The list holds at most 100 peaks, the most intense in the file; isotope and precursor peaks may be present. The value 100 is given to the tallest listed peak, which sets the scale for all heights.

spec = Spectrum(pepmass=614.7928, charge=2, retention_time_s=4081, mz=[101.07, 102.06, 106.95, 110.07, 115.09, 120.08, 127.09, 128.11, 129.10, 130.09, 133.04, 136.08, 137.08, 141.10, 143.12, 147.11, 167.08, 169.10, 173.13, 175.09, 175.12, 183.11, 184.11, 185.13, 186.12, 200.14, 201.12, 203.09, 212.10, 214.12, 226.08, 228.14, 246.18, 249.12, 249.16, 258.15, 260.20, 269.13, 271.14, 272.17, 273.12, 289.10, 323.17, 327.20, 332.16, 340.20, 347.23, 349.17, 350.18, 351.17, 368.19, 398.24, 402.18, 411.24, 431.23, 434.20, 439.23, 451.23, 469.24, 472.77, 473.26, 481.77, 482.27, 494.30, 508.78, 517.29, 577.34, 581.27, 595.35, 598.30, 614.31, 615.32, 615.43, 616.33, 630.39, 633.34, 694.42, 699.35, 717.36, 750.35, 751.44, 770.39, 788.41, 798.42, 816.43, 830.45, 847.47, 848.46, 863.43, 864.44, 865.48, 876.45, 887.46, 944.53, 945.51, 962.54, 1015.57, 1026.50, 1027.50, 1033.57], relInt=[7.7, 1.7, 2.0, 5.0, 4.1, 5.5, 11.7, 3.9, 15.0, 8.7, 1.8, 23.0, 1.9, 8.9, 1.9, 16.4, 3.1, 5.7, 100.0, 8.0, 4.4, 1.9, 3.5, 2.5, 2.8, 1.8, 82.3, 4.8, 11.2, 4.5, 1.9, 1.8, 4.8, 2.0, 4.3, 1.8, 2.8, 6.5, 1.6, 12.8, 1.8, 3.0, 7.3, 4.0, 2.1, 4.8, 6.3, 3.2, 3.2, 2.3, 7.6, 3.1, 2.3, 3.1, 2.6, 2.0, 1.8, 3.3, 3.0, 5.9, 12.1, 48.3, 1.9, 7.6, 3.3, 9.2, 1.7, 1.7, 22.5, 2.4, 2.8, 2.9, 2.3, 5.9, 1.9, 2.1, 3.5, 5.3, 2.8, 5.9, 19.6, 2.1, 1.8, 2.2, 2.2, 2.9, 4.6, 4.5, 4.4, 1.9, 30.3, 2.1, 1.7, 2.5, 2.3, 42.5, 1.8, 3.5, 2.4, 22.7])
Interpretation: AMYLC[+57.0215]QISDK
Conf.: fairly confident, 90%
Modifications: carbamidomethylation on C5 | Chemical formula: C52H85N13O17S2 | Precursor mass error: +6.7 ppm | Explained intensity: 14% | Backbone bonds with an ion: 5 of 9 | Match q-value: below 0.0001 | Protein's organism: Candida albicans | Measured neutral mass: 1227.571 Da | Residues whose order the peaks leave open: A1-M2, C5-I7, S8-D9
Identified fragments: 147.11 (y1 +K); 349.17 (y3 +SD); 750.35 (y6 +C[+57.0215]QI); 863.43 (y7 +L); 1026.50 (y8 +Y); 203.09 (b2 +AM); 129.10 (y1-H2O); 130.09 (y1-NH3); 175.09 (a2); 101.07 (imm(Q)); 133.04 (imm(C(cam))); 136.08 (imm(Y)); 137.08 (imm(Y) iso1); 864.44 (y7 iso1); 1027.50 (y8 iso1)

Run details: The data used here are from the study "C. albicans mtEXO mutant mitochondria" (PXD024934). The sample was taken from Candida albicans. Experimental condition: material: isolated mitochondria; extract: FASP trypsin digest. Proteins were digested with trypsin. Data were collected with HCD fragmentation on LTQ Orbitrap Elite.